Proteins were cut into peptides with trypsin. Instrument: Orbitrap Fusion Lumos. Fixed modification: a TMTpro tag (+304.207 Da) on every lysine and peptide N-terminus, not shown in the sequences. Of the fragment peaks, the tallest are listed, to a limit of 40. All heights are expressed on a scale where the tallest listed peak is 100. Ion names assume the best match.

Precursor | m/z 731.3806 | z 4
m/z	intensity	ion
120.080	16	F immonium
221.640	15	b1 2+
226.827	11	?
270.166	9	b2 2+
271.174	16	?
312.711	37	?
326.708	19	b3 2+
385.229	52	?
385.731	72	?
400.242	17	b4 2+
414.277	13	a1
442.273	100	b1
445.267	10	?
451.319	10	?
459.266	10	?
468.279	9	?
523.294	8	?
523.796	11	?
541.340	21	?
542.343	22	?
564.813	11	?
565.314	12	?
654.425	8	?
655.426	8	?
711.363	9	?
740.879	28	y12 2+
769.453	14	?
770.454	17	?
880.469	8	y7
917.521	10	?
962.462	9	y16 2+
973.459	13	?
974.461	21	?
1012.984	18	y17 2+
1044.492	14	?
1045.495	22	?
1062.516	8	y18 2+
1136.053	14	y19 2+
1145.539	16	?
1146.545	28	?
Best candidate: HPLFVTNVDDTRLDDIAAWTYR, probable
Monoisotopic mass: 2921.4996 Da
Error: -2.2 ppm
Matched intensity: 36%
Bonds covered: 8 of 21
Observed mass: 2921.493 Da
Order not fixed by the main ion series: N7-D10, T11-D15, I16-R22